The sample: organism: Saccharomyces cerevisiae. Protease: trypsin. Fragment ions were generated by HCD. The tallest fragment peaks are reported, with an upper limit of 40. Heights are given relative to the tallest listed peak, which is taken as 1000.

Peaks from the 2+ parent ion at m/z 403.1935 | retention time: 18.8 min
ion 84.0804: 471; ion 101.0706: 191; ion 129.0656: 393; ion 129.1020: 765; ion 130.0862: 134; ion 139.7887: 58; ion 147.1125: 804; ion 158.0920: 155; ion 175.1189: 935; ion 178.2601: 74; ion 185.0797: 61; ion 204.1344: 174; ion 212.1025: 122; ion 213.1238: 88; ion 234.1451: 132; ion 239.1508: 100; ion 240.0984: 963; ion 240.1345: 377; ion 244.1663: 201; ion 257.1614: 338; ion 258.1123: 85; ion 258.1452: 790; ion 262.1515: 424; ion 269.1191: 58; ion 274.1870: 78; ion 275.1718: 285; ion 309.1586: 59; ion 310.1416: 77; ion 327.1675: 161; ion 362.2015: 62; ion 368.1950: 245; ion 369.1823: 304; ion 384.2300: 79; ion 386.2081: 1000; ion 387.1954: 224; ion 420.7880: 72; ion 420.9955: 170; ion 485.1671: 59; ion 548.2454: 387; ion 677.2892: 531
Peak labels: 84.0804 = imm. K-NH3, 158.0920 = y(1)-NH3, 175.1189 = y(1), 240.1345 = b(2)-H2O, 258.1452 = b(2), 262.1515 = y(2), 548.2454 = y(5), 677.2892 = y(6)
Putative peptide: KEGNDSR (prob. 0.90)
PTMs: none; Monoisotopic mass: 804.3726 Da; Precursor mass error: -0.2 ppm; Intensity explained: 35%; Backbone bonds with an ion: 4 of 6; Measured neutral mass: 804.372 Da; Order not fixed by the main ion series: G3-D5